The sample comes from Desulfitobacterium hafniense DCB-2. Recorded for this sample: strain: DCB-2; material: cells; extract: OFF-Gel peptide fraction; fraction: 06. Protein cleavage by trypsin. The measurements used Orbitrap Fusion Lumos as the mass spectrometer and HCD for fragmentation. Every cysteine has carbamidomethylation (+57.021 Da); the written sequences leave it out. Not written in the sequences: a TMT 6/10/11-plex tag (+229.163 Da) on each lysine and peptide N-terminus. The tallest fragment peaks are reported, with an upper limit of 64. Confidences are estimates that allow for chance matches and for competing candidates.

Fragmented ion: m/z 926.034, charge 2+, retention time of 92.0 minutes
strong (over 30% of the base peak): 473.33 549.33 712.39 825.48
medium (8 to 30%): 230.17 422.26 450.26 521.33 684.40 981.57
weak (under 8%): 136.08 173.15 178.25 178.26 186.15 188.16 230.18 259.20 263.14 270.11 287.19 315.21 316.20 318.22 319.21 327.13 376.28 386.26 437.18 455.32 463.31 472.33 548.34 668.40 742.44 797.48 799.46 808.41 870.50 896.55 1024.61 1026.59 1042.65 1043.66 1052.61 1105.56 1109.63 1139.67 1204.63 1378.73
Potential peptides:
  GYVYLVGAGPGDPK - high, 99%
Formula: C81[13C]8H137N17[15N]2O23; Calculated monoisotopic mass: 1850.0344 Da; Cleavages seen: 10 of 13; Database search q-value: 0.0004; Species: Desulfitobacterium hafniense; Residues whose order the peaks leave open: V6-G7, P10-D12
Peak labels: immonium Y at 136.08, tag ion at 230.17, a1 at 259.20, internal-YV at 263.14, internal-PGD at 270.11, b1 at 287.19, internal-GPGD at 327.13, y1 at 376.28, a2 at 422.26, b2 at 450.26, y2-H2O at 455.32, y2 at 473.33, a3 at 521.33, b3 at 549.33, a4 at 684.40, b4 at 712.39, y5 at 742.44, a5 at 797.48, y6 at 799.46, b5 at 825.48, y7 at 870.50, b7 at 981.57, a8 at 1024.61, y9 at 1026.59, b8 at 1052.61, b9 at 1109.63, y10 at 1139.67, b12 at 1378.73